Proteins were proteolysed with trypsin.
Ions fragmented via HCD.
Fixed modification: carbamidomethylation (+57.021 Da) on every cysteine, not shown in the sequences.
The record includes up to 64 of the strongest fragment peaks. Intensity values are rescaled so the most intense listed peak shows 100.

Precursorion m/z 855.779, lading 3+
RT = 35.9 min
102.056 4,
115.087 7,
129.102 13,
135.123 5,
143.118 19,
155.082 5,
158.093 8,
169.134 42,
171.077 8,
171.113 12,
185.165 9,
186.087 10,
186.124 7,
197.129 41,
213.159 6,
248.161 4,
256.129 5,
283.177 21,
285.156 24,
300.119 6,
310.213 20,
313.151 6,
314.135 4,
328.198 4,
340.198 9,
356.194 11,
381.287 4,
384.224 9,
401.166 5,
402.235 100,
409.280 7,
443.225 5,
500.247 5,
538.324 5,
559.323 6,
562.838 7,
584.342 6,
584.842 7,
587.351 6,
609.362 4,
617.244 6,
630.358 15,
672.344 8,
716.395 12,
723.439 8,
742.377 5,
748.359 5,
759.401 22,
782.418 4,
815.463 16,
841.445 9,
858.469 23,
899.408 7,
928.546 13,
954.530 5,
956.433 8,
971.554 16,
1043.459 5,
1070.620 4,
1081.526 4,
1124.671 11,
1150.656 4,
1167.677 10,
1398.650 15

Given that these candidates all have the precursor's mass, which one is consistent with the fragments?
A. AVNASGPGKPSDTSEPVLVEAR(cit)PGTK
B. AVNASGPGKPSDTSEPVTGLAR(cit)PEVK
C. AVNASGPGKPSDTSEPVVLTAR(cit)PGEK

Answer A: AVNASGPGKPSDTSEPVLVEAR(cit)PGTK. Matched b and y ions by option: 19 for A, 13 for B and 14 for C.

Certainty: very likely, 90%
Peak assignments: imm. E = 102.056, y1-H2O = 129.102, a2 = 143.118, GP internal = 155.082, NA-CO internal = 158.093, PV-CO internal = 169.134, b2 = 171.113, VL-CO internal = 185.165, NA internal = 186.087, GK internal = 186.124, PV internal = 197.129, VL internal = 213.159, y2 = 248.161, PGT internal = 256.129, PGK internal = 283.177, b3 = 285.156, PSD internal = 300.119, PVL internal = 310.213, ASGP internal = 313.151, SEP internal = 314.135, a4 = 328.198, GPGK internal = 340.198, b4 = 356.194, y4-H2O = 384.224, PSDT internal = 401.166, y4 = 402.235, PVLV internal = 409.280, b5 = 443.225, b6 = 500.247, PVLVE internal = 538.324, y5 = 559.323, y11^2+ = 584.342, y11^2+ iso1 = 584.842, PVLVEA internal = 609.362, PSDTSE internal = 617.244, y6 = 630.358, y7-NH3 = 742.377, b16^2+ = 748.359, y7 = 759.401, b9 = 782.418, y8-NH3 = 841.445, y8 = 858.469, y9-NH3 = 954.530, y9 = 971.554, y10 = 1070.620, b12 = 1081.526, y11-NH3 = 1150.656, y11 = 1167.677, b15 = 1398.650